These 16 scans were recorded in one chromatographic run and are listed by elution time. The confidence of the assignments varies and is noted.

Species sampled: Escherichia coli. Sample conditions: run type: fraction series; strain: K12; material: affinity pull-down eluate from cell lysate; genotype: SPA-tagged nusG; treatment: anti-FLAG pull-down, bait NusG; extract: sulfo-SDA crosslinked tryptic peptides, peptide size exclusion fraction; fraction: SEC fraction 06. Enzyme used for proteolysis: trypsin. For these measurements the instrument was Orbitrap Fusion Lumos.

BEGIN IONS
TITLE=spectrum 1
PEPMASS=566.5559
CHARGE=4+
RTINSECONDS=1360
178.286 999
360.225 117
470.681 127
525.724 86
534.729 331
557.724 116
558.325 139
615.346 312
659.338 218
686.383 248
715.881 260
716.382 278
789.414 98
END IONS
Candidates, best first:
1. AGLGHEHKPVGSFLFAGPTGVGK, probable
Modified residues: none; Error: +1.6 ppm; Backbone bonds with an ion: 6 of 22; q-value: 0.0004; Taxon: Escherichia coli
Labelled peaks:
360.225  y4+
558.325  y6+
615.346  y7+
659.338  b13++
686.383  y8+
715.881  b14++
716.382  b14++ isotope
789.414  b15++

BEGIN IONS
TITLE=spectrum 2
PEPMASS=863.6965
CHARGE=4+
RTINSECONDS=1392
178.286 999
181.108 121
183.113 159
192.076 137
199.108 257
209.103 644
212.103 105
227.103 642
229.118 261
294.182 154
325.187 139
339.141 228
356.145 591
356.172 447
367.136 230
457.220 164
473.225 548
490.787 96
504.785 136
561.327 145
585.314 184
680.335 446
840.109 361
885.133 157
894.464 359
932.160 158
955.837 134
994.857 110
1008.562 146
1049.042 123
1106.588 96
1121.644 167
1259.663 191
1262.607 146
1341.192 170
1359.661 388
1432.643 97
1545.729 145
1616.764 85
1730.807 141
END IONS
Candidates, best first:
1. AHFTKPNIVIKPNANSRPTGDTTGYLANPEEV, probable
Modified residues: none; Error: +1.1 ppm; Backbone bonds with an ion: 11 of 31; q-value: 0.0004; Taxon: Escherichia coli
Labelled peaks:
181.108  a2+
199.108  internal-PT
209.103  b2+
212.103  internal-PN
227.103  internal-PE
229.118  y2-H2O+
325.187  internal-PNI
356.145  internal-PEE
356.172  b3+
457.220  b4+
473.225  y4+
504.785  b9++
561.327  b10++
585.314  b5+
840.109  b24+++
894.464  b25+++
932.160  b26+++
955.837  b27+++
1008.562  b9+
1121.644  b10+
1259.663  b24++
1341.192  b25++

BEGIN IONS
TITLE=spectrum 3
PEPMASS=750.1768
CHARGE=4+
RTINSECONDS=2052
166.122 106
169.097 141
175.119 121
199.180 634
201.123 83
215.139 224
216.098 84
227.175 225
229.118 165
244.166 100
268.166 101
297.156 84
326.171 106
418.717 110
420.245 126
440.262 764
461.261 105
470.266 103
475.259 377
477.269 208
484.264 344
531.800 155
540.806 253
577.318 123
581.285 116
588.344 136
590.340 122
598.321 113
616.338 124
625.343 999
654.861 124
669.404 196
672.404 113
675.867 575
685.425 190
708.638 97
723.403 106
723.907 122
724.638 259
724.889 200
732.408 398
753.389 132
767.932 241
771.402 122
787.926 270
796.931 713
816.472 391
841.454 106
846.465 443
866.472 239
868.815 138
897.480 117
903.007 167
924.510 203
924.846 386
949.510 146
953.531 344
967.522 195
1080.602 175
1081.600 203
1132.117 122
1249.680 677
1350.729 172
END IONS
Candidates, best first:
1. ILPAVNKGDALTLVELTPAQHFTKPPAR, probable
Modified residues: none; Error: -1.0 ppm; Backbone bonds with an ion: 12 of 27; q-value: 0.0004; Taxon: Escherichia coli
Labelled peaks:
169.097  internal-PA
175.119  y1+
199.180  a2+
201.123  internal-VE-CO
215.139  internal-LT
227.175  b2+
229.118  internal-VE
268.166  internal-PAV
297.156  internal-PAQ
440.262  y4+
477.269  y8++
581.285  internal-PAQHF
588.344  b12-H2O++
616.338  y11-H2O++
625.343  y11++
669.404  y6+
675.867  y12++
723.403  y13-H2O++
723.907  y13-H2O++ isotope
732.408  y13++
787.926  y14-H2O++
796.931  y14++
816.472  y7+
846.465  y15++
903.007  y16++
924.510  y26+++
924.846  y26+++ isotope
953.531  y8+
1249.680  y11+
1350.729  y12+

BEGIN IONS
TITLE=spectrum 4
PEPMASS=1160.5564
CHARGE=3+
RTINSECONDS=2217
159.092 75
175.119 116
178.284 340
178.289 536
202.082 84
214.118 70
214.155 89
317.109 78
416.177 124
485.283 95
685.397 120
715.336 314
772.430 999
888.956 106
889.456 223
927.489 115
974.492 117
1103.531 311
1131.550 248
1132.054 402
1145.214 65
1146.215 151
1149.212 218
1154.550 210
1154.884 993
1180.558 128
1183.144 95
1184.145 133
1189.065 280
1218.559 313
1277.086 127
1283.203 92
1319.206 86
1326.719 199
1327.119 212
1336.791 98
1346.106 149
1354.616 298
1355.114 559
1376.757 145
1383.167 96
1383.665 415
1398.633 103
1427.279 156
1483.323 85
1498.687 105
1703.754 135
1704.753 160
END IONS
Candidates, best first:
1. QLSRDDIVWTYSGVRPLC(+57.02)DDESDSPQAITR, probable
Modified residues: carbamidomethylation on C18; Error: +1.5 ppm; Backbone bonds with an ion: 10 of 29; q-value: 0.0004; Taxon: Escherichia coli
Labelled peaks:
159.092  imm W
175.119  y1+
214.155  a2+
485.283  b4+
685.397  y6+
715.336  b6+
772.430  y7+
888.956  b15++
889.456  b15++ isotope
927.489  b8+
974.492  y9+
1103.531  y10+
1131.550  b19++
1132.054  b19++ isotope
1154.550  p-H2O+++
1154.884  p-NH3+++
1180.558  b20-NH3++
1189.065  b20++
1218.559  y11+
1277.086  y22++
1346.106  b23-NH3++
1354.616  b23++
1355.114  b23++ isotope
1383.167  y24++
1703.754  y15+
1704.753  y15+ isotope

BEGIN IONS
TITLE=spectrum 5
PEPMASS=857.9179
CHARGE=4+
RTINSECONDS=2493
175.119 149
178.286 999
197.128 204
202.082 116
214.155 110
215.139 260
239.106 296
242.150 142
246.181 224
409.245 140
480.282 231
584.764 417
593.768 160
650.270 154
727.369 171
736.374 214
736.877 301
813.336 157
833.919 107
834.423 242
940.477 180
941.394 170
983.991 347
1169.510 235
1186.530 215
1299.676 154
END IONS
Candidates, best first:
1. QIC(+57.02)QHYAGLDYISGGVYGFGHNNNIAVAYVK, probable
Modified residues: carbamidomethylation on C3; Error: +0.5 ppm; Backbone bonds with an ion: 9 of 30; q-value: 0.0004; Taxon: Escherichia coli
Labelled peaks:
202.082  internal-SGG
214.155  a2+
242.150  b2+
246.181  y2+
409.245  y3+
480.282  y4+
584.764  b10-H2O++
593.768  b10++
650.270  b5-NH3+
813.336  b6-NH3+
833.919  y15++
940.477  y18++
941.394  b8-NH3+
983.991  y19++
1169.510  b10-NH3+
1186.530  b10+
1299.676  y12+

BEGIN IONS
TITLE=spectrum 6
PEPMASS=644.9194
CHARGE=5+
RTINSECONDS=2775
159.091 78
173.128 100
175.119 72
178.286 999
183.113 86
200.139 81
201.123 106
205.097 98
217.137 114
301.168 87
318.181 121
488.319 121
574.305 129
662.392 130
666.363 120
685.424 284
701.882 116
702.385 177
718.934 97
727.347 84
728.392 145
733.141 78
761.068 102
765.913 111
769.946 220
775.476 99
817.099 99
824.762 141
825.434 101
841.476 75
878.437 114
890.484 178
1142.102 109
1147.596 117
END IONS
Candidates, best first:
1. FGIMLTEMHGTQQDTQAAIAWLQEHHVK, probable
Modified residues: none; Error: +0.4 ppm; Backbone bonds with an ion: 7 of 27; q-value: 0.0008; Taxon: Escherichia coli
Labelled peaks:
159.091  imm W
205.097  b2+
318.181  b3+
574.305  y9++
666.363  y11++
701.882  y12++
702.385  y12++ isotope
765.913  y13++
890.484  y7+
1147.596  y9+

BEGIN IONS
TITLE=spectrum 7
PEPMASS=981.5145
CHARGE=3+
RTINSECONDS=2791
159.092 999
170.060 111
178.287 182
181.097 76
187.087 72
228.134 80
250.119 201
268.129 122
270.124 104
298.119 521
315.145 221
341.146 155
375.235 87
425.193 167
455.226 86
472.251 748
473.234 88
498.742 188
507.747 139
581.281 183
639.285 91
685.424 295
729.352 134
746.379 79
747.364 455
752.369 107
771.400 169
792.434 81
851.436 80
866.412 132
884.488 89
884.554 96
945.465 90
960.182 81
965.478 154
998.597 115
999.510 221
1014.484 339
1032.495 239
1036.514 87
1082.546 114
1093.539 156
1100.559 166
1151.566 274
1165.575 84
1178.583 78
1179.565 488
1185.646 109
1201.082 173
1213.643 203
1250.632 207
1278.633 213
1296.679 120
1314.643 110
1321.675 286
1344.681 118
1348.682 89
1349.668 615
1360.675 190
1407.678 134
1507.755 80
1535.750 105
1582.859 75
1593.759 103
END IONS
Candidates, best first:
1. ERLSLGDLDTLM(+15.99)PQDMINAKPISAAVK, likely
2. ERLSLGDLDTLMPQDM(+15.99)INAKPISAAVK, unlikely
The site of the modification is ambiguous.
Taxon: Escherichia coli
Labelled peaks (top candidate):
685.424  y7+
771.400  b7+
884.488  b8+
884.554  y9+
960.182  p-CH4SO+++
998.597  y10+
999.510  b9+
1082.546  b10-H2O+
1100.559  b10+
1185.646  a11+
1213.643  b11+
1296.679  b12-CH4SO+
1360.675  b12+
1582.859  y15+

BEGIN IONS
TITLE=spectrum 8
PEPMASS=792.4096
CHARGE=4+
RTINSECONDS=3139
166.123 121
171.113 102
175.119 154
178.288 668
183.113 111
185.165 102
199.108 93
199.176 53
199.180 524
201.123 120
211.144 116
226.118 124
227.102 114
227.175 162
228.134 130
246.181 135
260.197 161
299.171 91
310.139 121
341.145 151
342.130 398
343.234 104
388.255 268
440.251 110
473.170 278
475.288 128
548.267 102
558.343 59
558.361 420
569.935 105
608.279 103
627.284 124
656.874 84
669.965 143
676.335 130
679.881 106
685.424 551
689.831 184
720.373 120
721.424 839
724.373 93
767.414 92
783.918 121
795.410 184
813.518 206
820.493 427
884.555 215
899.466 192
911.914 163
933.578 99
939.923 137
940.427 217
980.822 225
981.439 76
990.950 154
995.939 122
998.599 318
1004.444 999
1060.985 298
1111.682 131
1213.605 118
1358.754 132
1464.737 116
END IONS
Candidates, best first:
1. ILPPDINSGLYHFHVNDDGEIVYGIGAIK, probable
Modified residues: none; Error: -1.3 ppm; Backbone bonds with an ion: 8 of 28; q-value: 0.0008; Taxon: Escherichia coli
Labelled peaks:
166.123  y3++
199.180  a2+
227.175  b2+
228.134  internal-GIG
260.197  y2+
299.171  internal-GIGA
310.139  internal-PPD
388.255  y4+
558.361  y6+
721.424  y7+
820.493  y8+
933.578  y9+
980.822  y27+++

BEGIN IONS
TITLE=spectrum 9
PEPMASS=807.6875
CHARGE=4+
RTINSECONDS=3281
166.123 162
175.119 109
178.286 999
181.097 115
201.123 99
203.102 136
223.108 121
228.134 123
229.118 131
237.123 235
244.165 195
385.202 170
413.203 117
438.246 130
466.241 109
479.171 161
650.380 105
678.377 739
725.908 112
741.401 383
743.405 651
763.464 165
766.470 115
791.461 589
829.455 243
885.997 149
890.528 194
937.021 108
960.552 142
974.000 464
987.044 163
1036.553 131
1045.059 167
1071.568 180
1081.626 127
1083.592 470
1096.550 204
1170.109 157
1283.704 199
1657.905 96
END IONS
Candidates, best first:
1. RPMPPVIVSYDTTLFNLSLPNNRNDLLK, probable
Modified residues: none; Error: +1.1 ppm; Backbone bonds with an ion: 9 of 27; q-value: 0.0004; Taxon: Escherichia coli
Labelled peaks:
385.202  b3+
650.380  a6+
678.377  b6+
763.464  a7+
791.461  b7+
829.455  y14++
885.997  y15++
890.528  b8+
987.044  y17++
1083.592  y9+
1170.109  b21-NH3++
1283.704  y11+
1657.905  y14+

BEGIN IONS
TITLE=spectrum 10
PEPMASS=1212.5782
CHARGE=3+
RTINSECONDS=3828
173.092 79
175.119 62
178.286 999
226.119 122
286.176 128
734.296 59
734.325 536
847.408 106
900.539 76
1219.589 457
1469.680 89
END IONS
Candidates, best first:
1. TALVPYSAEQM(+15.99)YQLVNDVQSYPQFLPGC(+57.02)TGSR, possible
Labelled peaks:
173.092  b2+
175.119  y1+
226.119  internal-PQ
286.176  b3+
734.325  y7+
847.408  y8+
1219.589  y11+
1469.680  y13+

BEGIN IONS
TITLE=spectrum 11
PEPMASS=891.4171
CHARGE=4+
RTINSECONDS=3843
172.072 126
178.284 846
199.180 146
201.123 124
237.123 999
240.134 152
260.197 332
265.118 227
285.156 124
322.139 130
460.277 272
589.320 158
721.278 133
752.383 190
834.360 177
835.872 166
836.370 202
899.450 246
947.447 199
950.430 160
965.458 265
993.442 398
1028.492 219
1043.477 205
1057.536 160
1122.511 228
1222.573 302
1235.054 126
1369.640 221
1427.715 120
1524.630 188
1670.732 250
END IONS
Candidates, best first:
1. TYGSNSELLLGNAGTVSDLGEDFGHEFYEAELK, probable
Modified residues: none; Error: -0.9 ppm; Backbone bonds with an ion: 13 of 32; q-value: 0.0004; Taxon: Escherichia coli
Labelled peaks:
172.072  internal-GN
201.123  internal-TV
237.123  a2+
260.197  y2+
265.118  b2+
285.156  internal-LGN
322.139  b3+
460.277  y4+
589.320  y5+
721.278  b7-H2O+
752.383  y6+
834.360  b8-H2O+
835.872  y14++
836.370  y14++ isotope
899.450  y7+
947.447  b9-H2O+
965.458  b9+
993.442  y17++
1028.492  y8+
1222.573  y10+
1369.640  y11+
1670.732  y14+

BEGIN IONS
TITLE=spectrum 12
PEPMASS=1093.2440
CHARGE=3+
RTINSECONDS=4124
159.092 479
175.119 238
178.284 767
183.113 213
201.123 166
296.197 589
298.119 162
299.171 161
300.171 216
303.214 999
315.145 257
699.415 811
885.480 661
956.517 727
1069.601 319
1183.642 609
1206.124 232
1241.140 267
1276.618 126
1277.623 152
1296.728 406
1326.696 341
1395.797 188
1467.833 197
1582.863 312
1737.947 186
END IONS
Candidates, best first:
1. VTLWQGLADQSNLNGVDAVINLAGEPIADKR, probable
Modified residues: none; Error: -0.0 ppm; Backbone bonds with an ion: 11 of 30; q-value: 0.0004; Taxon: Escherichia coli
Labelled peaks:
159.092  imm W
175.119  y1+
183.113  b2-H2O+
201.123  b2+
296.197  b3-H2O+
299.171  internal-QGL
300.171  internal-LW
303.214  y2+
315.145  internal-WQ
699.415  y6+
885.480  y8+
956.517  y9+
1069.601  y10+
1183.642  y11+
1296.728  y12+
1395.797  y13+
1737.947  y17+

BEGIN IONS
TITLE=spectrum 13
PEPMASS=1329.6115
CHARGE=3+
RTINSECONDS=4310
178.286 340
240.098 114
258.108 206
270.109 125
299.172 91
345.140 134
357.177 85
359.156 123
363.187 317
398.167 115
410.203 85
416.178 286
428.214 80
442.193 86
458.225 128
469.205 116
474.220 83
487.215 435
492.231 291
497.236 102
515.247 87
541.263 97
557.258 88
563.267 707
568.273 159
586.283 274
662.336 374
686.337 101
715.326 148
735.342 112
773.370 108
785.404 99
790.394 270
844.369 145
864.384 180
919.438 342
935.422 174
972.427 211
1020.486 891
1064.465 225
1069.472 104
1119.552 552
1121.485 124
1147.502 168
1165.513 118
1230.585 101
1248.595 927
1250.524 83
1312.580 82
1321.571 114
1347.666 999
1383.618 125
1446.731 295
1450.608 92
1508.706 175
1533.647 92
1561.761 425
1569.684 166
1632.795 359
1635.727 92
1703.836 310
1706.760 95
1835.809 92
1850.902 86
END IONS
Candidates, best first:
1. ASEQAVEEQPQAHTEAEAETFAADVVEVTEQVAESEK, confident
Modified residues: none; Error: -1.6 ppm; Backbone bonds with an ion: 25 of 36; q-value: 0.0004; Taxon: Escherichia coli
Labelled peaks:
240.098  internal-EQ-H2O
258.108  internal-EQ
270.109  b3-H2O+
299.172  internal-QAV
345.140  internal-SEQ
357.177  internal-EQV
359.156  internal-TEQ
363.187  y3+
398.167  b4-H2O+
416.178  b4+
428.214  internal-EQAV
458.225  internal-VTEQ
469.205  b5-H2O+
474.220  y4-H2O+
487.215  b5+
492.231  y4+
563.267  y5+
568.273  b6-H2O+
586.283  b6+
662.336  y6+
715.326  b7+
773.370  y7-NH3+
790.394  y7+
844.369  b8+
919.438  y8+
972.427  b9+
1020.486  y9+
1069.472  b10+
1119.552  y10+
1230.585  y11-H2O+
1248.595  y11+
1347.666  y12+
1446.731  y13+
1561.761  y14+
1632.795  y15+
1635.727  b15+
1703.836  y16+
1706.760  b16+
1835.809  b17+
1850.902  y17+

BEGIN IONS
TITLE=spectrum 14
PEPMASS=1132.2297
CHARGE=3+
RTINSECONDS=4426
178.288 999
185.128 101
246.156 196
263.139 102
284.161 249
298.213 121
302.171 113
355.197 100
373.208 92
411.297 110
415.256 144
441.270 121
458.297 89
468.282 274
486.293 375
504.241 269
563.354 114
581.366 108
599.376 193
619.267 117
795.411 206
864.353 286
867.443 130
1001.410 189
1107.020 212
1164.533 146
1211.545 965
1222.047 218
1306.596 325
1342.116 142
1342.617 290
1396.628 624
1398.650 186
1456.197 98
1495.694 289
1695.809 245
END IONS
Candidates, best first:
1. STLLAILAGLDDGSSGEVSLVGQPLHNMDEEAR, probable
Modified residues: none; Error: -1.5 ppm; Backbone bonds with an ion: 15 of 32; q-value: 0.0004; Taxon: Escherichia coli
Labelled peaks:
185.128  internal-LA
246.156  y2+
284.161  b3-H2O+
298.213  internal-LLA
302.171  b3+
411.297  internal-LLAI
415.256  b4+
458.297  a5+
468.282  b5-H2O+
486.293  b5+
504.241  y4+
581.366  b6-H2O+
599.376  b6+
619.267  y5+
864.353  y7+
1001.410  y8+
1211.545  y10+
1306.596  y25++
1342.116  y26++
1342.617  y26++ isotope
1396.628  y12+
1398.650  y27++
1495.694  y13+
1695.809  y15+

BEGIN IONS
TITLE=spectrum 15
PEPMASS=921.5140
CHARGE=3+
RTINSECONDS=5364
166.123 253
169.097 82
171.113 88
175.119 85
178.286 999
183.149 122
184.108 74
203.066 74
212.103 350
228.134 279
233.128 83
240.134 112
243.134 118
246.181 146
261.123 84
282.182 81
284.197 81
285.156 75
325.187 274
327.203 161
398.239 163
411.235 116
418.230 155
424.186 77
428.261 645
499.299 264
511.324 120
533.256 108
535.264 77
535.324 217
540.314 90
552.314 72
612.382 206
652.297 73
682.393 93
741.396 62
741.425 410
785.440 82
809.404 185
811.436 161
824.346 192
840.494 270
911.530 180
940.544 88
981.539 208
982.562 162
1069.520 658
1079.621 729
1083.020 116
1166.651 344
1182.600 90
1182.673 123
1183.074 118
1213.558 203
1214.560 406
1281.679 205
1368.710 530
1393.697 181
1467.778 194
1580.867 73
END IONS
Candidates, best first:
1. LNVALTASGLLELVSDSPAAVELAPGVR, confident
Modified residues: none; Error: -0.9 ppm; Backbone bonds with an ion: 18 of 27; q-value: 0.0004; Taxon: Escherichia coli
Labelled peaks:
169.097  internal-PA
171.113  internal-VA
175.119  y1+
203.066  internal-SD
228.134  b2+
240.134  internal-PAA
243.134  internal-LE
282.182  internal-LAP
284.197  internal-VAL
285.156  internal-NVA
325.187  internal-APGV
327.203  b3+
398.239  b4+
411.235  y4-NH3+
428.261  y4+
499.299  y5+
511.324  b5+
540.314  y11++
741.425  y7+
840.494  y8+
911.530  y9+
940.544  b10+
982.562  y10+
1079.621  y11+
1166.651  y12+
1182.673  b12+
1281.679  y13+
1368.710  y14+
1467.778  y15+
1580.867  y16+

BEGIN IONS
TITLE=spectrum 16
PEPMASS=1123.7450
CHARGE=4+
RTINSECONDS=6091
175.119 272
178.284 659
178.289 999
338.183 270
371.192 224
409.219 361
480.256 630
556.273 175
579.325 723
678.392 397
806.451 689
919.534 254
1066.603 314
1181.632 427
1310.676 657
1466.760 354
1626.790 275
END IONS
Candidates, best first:
1. ANQLEFAGDEMEEGMNYYDEESLSLC(+57.02)GVEDFLQVVAAYR, probable
Modified residues: carbamidomethylation on C26; Error: +0.1 ppm; Backbone bonds with an ion: 14 of 38; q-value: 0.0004; Taxon: Escherichia coli
Labelled peaks:
175.119  y1+
338.183  y2+
371.192  internal-QLE
409.219  y3+
480.256  y4+
556.273  b5+
579.325  y5+
678.392  y6+
806.451  y7+
919.534  y8+
1066.603  y9+
1181.632  y10+
1310.676  y11+
1466.760  y13+
1626.790  y14+